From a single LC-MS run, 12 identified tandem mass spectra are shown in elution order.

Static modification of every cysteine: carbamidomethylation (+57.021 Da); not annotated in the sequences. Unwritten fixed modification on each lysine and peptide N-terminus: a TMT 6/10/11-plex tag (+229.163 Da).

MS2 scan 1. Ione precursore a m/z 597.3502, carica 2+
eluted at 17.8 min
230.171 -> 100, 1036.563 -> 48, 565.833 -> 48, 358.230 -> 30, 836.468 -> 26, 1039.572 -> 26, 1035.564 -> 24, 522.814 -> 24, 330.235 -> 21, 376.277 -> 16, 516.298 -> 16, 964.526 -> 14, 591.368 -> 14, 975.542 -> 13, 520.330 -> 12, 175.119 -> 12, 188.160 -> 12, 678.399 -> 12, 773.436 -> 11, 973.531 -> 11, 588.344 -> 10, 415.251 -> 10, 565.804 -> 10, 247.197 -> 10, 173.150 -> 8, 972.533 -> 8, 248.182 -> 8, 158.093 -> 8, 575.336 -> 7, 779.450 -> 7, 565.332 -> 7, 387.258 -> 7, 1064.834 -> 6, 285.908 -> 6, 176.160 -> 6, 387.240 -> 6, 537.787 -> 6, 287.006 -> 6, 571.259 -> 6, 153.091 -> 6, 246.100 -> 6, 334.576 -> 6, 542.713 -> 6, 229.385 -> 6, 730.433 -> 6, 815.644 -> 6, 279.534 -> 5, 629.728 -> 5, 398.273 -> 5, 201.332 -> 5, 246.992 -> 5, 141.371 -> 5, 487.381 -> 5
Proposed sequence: QGTSAGSK
ID confidence: 99%
Alternatives: none
Calculated mass: 1192.6817 Da | Precursor mass error: +3.4 ppm | Measured neutral mass: 1192.686 Da
Annotation: 230.17 whole tag | 358.23 b1 | 836.47 y7 | 330.24 a1 | 376.28 y1 | 516.30 b3 | 591.37 y4 | 520.33 y3 | 678.40 y5 | 588.34 p-H2O^2+ | 415.25 b2 | 779.45 y6 | 387.26 a2

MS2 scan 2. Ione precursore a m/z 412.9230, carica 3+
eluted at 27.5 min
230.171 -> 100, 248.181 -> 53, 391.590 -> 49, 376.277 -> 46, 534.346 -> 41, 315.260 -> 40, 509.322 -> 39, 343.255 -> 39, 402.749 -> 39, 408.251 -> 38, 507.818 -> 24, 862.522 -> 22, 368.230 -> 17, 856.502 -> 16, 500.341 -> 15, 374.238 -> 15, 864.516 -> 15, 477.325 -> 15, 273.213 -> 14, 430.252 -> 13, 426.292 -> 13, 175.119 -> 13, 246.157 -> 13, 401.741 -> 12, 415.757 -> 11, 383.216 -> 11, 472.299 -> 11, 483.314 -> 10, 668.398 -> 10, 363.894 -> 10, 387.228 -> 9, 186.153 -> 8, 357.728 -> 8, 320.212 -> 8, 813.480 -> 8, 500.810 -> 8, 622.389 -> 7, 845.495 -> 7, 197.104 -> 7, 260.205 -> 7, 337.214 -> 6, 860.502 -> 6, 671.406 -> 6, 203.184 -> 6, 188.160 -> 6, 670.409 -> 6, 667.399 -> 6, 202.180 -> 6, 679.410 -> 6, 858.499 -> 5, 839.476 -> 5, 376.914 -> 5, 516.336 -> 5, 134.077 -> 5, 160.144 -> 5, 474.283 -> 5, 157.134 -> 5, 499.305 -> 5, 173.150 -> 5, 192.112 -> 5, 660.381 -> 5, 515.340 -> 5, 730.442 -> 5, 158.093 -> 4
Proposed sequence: LM[+15.9949]GRGTK
ID confidence: 99%
Alternatives: none
Calculated mass: 1235.7426 Da | Precursor mass error: +3.7 ppm | Measured neutral mass: 1235.747 Da
Annotation: 230.17 whole tag | 391.59 p-CH4SO^3+ | 376.28 y1 | 534.35 y3 | 315.26 a1 | 343.26 b1 | 374.24 y5^2+ | 477.33 y2 | 426.29 b2-CH4SO | 483.31 b3-CH4SO | 337.21 y4-NH3^2+ | 516.34 y3-H2O | 730.44 y5-NH3

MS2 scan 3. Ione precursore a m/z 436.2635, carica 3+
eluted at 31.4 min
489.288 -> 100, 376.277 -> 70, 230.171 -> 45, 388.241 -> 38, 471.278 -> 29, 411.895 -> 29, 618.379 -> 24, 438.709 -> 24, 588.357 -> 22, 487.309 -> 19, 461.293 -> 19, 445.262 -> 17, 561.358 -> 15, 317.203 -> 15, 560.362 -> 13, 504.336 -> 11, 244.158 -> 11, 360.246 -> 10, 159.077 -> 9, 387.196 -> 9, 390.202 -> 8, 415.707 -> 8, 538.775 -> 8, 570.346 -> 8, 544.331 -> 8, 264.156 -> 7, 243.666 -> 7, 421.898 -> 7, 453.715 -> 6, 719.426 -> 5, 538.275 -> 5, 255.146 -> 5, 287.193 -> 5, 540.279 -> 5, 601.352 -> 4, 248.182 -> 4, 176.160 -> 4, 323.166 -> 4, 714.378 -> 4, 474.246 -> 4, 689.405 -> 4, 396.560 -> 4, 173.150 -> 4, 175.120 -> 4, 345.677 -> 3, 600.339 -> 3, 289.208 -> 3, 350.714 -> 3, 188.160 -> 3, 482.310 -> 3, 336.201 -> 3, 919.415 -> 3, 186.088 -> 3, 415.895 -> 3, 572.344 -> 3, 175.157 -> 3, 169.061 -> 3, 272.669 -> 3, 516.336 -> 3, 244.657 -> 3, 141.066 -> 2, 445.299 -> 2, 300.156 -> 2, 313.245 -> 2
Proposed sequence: GTTLSGGQK
ID confidence: 99%
Alternatives: none
Calculated mass: 1305.7658 Da | Precursor mass error: +2.2 ppm | Measured neutral mass: 1305.769 Da
Annotation: 489.29 b3 | 376.28 y1 | 230.17 whole tag | 388.24 b2 | 471.28 b3-H2O | 618.38 y4 | 487.31 y2-NH3 | 461.29 a3 | 561.36 y3 | 504.34 y2 | 244.16 y2-NH3^2+ | 360.25 a2 | 544.33 y3-NH3 | 287.19 b1 | 601.35 y4-NH3 | 689.41 b5 | 186.09 int GQ | 272.67 y3-NH3^2+

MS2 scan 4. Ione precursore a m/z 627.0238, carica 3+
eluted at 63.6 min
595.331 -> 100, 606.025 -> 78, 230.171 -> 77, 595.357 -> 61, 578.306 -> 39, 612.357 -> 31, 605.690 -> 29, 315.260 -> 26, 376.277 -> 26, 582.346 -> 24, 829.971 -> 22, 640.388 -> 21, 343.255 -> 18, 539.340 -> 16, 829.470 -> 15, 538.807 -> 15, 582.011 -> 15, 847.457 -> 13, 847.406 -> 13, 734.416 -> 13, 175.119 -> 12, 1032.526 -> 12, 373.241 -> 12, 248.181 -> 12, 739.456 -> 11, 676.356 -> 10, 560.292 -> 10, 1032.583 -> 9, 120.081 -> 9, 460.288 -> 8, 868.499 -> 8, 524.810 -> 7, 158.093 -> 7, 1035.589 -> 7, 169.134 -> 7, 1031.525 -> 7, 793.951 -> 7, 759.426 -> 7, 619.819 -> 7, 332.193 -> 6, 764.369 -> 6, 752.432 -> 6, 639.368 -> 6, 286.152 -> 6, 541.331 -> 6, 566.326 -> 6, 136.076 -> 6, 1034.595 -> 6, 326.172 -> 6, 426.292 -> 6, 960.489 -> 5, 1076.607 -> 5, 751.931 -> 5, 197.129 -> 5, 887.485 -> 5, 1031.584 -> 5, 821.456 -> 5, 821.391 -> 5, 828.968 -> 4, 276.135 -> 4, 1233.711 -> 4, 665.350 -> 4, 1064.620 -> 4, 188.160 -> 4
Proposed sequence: M[+15.9949]NRPAPVEVTYK
ID confidence: 90%
Alternatives: none
Calculated mass: 1878.0439 Da | Precursor mass error: +3.0 ppm | Measured neutral mass: 1878.050 Da
Annotation: 230.17 whole tag | 605.69 p-CH4SO^3+ | 376.28 y1 | 640.39 y3 | 539.34 y2 | 739.46 y4 | 868.50 y5 | 752.43 y11^2+ M+1 | 136.08 Y immonium | 1076.61 b8-CH4SO | 751.93 y11^2+ | 1064.62 y7

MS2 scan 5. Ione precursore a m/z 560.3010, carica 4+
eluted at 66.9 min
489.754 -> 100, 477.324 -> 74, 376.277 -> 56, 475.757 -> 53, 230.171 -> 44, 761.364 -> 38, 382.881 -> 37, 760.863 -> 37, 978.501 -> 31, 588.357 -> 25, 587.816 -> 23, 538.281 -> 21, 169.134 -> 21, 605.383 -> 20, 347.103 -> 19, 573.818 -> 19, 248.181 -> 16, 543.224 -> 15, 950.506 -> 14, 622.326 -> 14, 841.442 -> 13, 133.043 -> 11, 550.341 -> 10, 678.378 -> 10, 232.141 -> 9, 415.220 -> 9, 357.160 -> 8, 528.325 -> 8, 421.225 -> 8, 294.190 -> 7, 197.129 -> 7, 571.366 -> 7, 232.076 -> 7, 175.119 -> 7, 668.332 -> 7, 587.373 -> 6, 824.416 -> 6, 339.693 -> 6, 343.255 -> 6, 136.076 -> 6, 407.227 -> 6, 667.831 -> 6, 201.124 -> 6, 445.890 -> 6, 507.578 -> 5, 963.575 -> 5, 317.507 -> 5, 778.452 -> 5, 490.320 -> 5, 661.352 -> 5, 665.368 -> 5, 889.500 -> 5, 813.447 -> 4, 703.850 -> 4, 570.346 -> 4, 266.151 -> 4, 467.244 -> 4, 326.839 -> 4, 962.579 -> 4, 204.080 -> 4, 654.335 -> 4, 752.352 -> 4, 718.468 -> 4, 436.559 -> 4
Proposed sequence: RYEYHPVCADLQTK
ID confidence: 99%
Alternatives: none
Calculated mass: 2237.1669 Da | Precursor mass error: +3.6 ppm | Measured neutral mass: 2237.175 Da
Annotation: 489.75 b5^2+ | 477.32 y2 | 376.28 y1 | 230.17 whole tag | 761.36 b10^2+ M+1 | 760.86 b10^2+ | 978.50 b5 | 588.36 y3-NH3 | 587.82 b7^2+ | 538.28 b6^2+ | 169.13 int PV-CO | 605.38 y3 | 347.10 int CAD | 543.22 int PVCAD | 950.51 a5 | 841.44 b4 | 133.04 C(cam) immonium | 678.38 b3 | 357.16 int PVC | 421.23 b4^2+ | 294.19 y3-H2O^2+ | 197.13 int PV | 232.08 int CA | 668.33 b8^2+ M+1 | 587.37 y3-H2O | 824.42 b4-NH3 | 339.69 b3^2+ | 136.08 Y immonium | 667.83 b8^2+ | 507.58 b10^3+ | 661.35 b3-NH3 | 813.45 a4 | 326.84 b5^3+ | 204.08 int CA-CO | 752.35 b10-NH3^2+ | 718.47 y4

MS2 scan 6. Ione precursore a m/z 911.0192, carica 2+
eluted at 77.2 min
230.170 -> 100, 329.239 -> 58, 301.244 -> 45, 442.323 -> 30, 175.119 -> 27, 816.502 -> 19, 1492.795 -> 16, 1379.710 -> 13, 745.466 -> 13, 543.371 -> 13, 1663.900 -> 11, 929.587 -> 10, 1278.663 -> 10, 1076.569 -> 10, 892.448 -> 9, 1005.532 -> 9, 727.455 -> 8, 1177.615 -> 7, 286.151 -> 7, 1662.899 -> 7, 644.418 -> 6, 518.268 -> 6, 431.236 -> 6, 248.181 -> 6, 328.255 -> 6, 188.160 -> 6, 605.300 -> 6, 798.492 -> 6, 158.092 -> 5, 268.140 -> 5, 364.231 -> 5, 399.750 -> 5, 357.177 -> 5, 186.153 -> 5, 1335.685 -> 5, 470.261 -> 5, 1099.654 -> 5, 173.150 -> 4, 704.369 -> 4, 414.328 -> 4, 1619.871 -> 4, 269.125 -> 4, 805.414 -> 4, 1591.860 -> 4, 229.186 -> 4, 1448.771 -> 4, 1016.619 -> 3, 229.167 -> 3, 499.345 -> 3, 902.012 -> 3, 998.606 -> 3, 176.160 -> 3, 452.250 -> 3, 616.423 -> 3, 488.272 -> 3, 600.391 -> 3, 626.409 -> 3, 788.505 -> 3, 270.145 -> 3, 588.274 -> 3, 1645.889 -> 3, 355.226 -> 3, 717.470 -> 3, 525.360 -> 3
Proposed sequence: VLTTTALSTVSSGAQR
ID confidence: 99%
Alternatives: none
Calculated mass: 1820.0206 Da | Precursor mass error: +1.8 ppm | Measured neutral mass: 1820.024 Da
Annotation: 230.17 whole tag | 329.24 b1 | 301.24 a1 | 442.32 b2 | 175.12 y1 | 816.50 b6 | 1492.80 y15 | 1379.71 y14 | 745.47 b5 | 543.37 b3 | 929.59 b7 | 1278.66 y13 | 1076.57 y11 | 892.45 y9 | 1005.53 y10 | 727.46 b5-H2O | 1177.62 y12 | 286.15 y2-NH3 | 644.42 b4 | 518.27 y5 | 431.24 y4 | 605.30 y6 | 798.49 b6-H2O | 158.09 y1-NH3 | 1099.65 b9-H2O | 704.37 y7 | 414.33 a2 | 805.41 y8 | 1016.62 b8 | 902.01 p-H2O^2+ | 998.61 b8-H2O | 616.42 a4 | 626.41 b4-H2O | 788.51 a6 | 588.27 y6-NH3 | 717.47 a5 | 525.36 b3-H2O

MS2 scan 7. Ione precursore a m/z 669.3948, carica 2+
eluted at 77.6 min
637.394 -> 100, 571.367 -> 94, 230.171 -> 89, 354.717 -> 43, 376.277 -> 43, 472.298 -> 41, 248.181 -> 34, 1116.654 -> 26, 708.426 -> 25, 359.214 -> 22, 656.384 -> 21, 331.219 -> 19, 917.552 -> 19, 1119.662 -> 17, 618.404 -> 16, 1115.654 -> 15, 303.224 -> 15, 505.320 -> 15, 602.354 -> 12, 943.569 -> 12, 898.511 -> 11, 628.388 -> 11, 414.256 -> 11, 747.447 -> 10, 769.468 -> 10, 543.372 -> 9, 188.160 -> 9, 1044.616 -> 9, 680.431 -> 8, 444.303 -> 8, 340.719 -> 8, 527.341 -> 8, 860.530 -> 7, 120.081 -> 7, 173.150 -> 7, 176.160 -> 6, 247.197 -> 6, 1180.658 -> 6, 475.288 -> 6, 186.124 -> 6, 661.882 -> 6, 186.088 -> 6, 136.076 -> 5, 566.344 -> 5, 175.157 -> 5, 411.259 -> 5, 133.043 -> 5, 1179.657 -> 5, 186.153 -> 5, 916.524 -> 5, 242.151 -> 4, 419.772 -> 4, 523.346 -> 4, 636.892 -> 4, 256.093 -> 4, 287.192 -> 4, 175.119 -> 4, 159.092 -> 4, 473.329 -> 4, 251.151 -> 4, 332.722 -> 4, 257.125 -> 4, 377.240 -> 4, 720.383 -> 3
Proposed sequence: TM[+15.9949]LELEK
ID confidence: 90%
Alternatives: none
Calculated mass: 1336.7678 Da | Precursor mass error: +5.4 ppm | Measured neutral mass: 1336.775 Da
Annotation: 637.39 p-CH4SO^2+ | 230.17 whole tag | 376.28 y1 | 656.38 b4-CH4SO | 331.22 b1 | 618.40 y3 | 303.22 a1 | 505.32 y2 | 943.57 y6-CH4SO | 898.51 b6-CH4SO | 414.26 b2-CH4SO | 747.45 y4 | 769.47 b5-CH4SO | 527.34 b3-CH4SO | 860.53 y5 | 720.38 b4

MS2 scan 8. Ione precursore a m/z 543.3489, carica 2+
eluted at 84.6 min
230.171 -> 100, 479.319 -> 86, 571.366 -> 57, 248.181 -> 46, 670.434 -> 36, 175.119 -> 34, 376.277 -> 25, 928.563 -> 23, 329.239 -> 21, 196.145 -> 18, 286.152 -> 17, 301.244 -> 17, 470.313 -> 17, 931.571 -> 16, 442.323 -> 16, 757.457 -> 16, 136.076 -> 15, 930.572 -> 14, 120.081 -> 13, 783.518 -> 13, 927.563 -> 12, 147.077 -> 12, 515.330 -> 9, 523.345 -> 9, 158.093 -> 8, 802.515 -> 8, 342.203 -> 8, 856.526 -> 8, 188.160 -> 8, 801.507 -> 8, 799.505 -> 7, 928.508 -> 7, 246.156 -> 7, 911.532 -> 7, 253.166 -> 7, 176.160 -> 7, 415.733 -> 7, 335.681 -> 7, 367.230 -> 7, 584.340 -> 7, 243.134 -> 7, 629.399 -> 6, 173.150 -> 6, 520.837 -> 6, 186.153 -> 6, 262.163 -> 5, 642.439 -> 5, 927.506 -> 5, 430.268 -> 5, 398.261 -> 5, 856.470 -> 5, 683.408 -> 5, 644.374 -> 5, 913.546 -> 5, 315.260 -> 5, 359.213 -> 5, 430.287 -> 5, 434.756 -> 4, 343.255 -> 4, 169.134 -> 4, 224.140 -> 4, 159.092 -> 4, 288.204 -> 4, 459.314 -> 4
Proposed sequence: VLEVLRQ
ID confidence: 98%
Alternatives: none
Calculated mass: 1084.6807 Da | Precursor mass error: +2.3 ppm | Measured neutral mass: 1084.683 Da
Annotation: 230.17 whole tag | 571.37 b3 | 670.43 b4 | 329.24 b1 | 286.15 y2-NH3 | 301.24 a1 | 470.31 b6^2+ | 442.32 b2 | 757.46 y6 | 783.52 b5 | 147.08 y1 | 515.33 y4 | 342.20 int LEV | 642.44 a4 | 644.37 y5

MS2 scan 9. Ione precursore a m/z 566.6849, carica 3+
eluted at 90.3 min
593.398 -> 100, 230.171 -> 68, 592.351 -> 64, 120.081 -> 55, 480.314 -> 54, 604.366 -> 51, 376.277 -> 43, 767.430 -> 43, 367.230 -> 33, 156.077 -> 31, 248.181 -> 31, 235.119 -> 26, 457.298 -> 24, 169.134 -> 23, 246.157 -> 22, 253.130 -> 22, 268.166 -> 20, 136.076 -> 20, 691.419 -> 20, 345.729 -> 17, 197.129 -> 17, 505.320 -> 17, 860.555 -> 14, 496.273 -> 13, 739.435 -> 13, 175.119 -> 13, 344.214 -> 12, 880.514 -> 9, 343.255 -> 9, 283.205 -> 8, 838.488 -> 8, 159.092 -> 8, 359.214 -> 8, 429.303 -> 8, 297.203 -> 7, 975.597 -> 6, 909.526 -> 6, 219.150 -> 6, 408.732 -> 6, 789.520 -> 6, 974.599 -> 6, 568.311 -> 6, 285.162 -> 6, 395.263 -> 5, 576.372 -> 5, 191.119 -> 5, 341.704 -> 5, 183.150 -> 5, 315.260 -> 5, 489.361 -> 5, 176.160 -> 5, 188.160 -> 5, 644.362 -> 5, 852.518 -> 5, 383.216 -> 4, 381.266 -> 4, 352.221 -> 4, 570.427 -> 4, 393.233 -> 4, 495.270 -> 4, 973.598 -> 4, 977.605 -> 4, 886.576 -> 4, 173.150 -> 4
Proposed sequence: HLIPVAFVSEK
ID confidence: 99%
Alternatives: none
Calculated mass: 1697.0282 Da | Precursor mass error: +2.8 ppm | Measured neutral mass: 1697.033 Da
Annotation: 593.40 b3 | 230.17 whole tag | 592.35 y3 | 120.08 F immonium | 480.31 b2 | 376.28 y1 | 367.23 b1 | 169.13 int PV-CO | 268.17 int PVA | 691.42 y4 | 345.73 b4^2+ | 197.13 int PV | 505.32 y2 | 860.56 b6 | 838.49 y5 | 297.20 b3^2+ | 909.53 y6 | 789.52 b5 | 395.26 b5^2+

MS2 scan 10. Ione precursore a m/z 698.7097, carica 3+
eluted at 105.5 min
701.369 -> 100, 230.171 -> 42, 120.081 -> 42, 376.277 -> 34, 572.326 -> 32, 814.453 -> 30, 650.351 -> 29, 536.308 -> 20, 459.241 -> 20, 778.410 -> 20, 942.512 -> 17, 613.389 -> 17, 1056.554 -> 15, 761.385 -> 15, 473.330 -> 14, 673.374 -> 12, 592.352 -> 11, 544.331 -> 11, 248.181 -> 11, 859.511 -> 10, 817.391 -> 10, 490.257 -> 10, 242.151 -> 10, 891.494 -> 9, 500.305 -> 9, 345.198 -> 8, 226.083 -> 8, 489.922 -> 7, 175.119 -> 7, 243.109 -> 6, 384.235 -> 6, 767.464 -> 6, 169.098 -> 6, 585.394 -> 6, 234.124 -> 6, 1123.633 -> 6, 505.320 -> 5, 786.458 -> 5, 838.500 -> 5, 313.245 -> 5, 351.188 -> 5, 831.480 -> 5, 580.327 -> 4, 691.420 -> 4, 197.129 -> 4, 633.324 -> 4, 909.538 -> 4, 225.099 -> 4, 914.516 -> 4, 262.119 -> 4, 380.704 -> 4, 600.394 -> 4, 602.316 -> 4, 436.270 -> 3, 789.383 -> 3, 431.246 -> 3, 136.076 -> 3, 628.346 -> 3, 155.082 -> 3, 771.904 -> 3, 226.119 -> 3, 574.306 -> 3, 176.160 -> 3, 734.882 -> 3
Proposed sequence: DNLELQNFLQNCK
ID confidence: 99%
Alternatives: none
Calculated mass: 2093.0981 Da | Precursor mass error: +4.4 ppm | Measured neutral mass: 2093.107 Da
Annotation: 701.37 b4 | 230.17 whole tag | 120.08 F immonium | 376.28 y1 | 572.33 b3 | 814.45 b5 | 650.35 y3 | 536.31 y2 | 459.24 b2 | 778.41 y4 | 942.51 b6 | 1056.55 b7 | 761.39 y4-NH3 | 673.37 a4 | 544.33 a3 | 242.15 int LQ | 891.49 y5 | 345.20 b1 | 243.11 int QN | 234.12 int NF-CO | 786.46 a5 | 633.32 y3-NH3 | 914.52 a6 | 262.12 int NF | 431.25 a2
Further peaks fit a co-eluting peptide: GVNLPGAAVDLPAVSEK (3+), giving 500.31 b3 | 505.32 y2 | 592.35 y3 | 613.39 b4 | 691.42 y4 | 767.46 b6 | 838.50 b7 | 859.51 y6 | 909.54 b8 | 1123.63 b10

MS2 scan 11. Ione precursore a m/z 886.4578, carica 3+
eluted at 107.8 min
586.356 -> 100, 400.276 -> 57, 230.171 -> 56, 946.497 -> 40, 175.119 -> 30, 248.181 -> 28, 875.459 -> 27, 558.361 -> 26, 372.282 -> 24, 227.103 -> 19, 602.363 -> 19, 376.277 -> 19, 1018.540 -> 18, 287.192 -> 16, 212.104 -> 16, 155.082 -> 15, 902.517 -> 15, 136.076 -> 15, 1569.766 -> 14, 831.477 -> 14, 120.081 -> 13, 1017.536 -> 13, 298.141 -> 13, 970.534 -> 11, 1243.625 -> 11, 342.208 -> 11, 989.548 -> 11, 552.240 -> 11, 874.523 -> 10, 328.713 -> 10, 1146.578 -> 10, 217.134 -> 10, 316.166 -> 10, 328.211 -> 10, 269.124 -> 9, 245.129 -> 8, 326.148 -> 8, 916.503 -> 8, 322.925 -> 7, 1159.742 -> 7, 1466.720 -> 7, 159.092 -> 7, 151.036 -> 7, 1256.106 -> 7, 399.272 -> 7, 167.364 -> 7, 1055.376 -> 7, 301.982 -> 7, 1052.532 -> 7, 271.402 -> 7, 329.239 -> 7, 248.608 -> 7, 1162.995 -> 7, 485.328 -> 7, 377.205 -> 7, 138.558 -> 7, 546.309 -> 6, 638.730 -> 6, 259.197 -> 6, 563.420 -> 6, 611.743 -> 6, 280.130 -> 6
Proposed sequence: GLWPFASTPGGGGPEAAGSEQSLVR
ID confidence: 90%
Alternatives: none
Calculated mass: 2656.3448 Da | Precursor mass error: +2.5 ppm | Measured neutral mass: 2656.352 Da
Annotation: 586.36 b3 | 400.28 b2 | 230.17 whole tag | 946.50 y9 | 175.12 y1 | 875.46 y8 | 558.36 a3 | 372.28 a2 | 227.10 int PE | 602.36 y5 | 287.19 b1 | 212.10 int PGG | 155.08 int PG | 120.08 F immonium | 1017.54 y10 | 298.14 int PEA | 970.53 b7-H2O | 1243.63 y12 | 1146.58 y11 | 217.13 int PF-CO | 316.17 int PFA | 269.12 int PGGG | 245.13 int PF | 326.15 int PGGGG | 159.09 W immonium | 259.20 a1 | 280.13 int PEA-H2O

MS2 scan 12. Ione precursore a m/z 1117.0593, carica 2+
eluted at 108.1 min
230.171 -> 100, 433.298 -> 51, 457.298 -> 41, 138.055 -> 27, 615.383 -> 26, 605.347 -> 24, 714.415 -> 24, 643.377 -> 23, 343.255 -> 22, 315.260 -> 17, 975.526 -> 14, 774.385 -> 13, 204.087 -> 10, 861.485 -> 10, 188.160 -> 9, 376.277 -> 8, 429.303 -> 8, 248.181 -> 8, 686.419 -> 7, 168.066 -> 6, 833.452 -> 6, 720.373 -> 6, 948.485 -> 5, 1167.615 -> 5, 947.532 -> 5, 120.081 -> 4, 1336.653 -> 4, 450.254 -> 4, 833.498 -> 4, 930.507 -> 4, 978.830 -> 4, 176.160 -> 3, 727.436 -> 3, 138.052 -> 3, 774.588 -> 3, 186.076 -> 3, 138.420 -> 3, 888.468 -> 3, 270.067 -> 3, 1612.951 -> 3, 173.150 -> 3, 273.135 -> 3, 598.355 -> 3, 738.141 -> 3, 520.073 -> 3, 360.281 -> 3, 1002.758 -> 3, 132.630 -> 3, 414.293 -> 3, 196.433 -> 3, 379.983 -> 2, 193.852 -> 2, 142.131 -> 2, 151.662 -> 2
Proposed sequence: LNWAFNM[+15.9949]YDLDGDGK
ID confidence: 99%
Alternatives: none
Calculated mass: 2232.0927 Da | Precursor mass error: +5.1 ppm | Measured neutral mass: 2232.104 Da
Annotation: 230.17 whole tag | 433.30 y2 | 457.30 b2 | 615.38 a3 | 605.35 y4 | 714.42 b4 | 643.38 b3 | 343.26 b1 | 315.26 a1 | 975.53 b6 | 861.49 b5 | 376.28 y1 | 429.30 a2 | 686.42 a4 | 833.45 y6 | 720.37 y5 | 948.49 y7 | 947.53 a6 | 120.08 F immonium | 1336.65 b9-CH4SO

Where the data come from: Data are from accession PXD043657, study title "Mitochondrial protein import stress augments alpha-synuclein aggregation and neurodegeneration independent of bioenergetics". The sample analysed here came from Mus musculus. Mouse model of Parkinson disease expressing A53T alpha-synuclein was compared with the same model carrying a mild mitochondrial protein import clogger (Ant1 mutant). Detergent-insoluble fractions of spinal cord were analysed by TMT proteomics to find co-aggregating mitochondrial proteins. Recorded for this sample: material: spinal cord, Triton X-100 insoluble fraction; extract: 0.5% Triton X-100 insoluble fraction. Proteolysis: trypsin. Recorded on Orbitrap Fusion Lumos.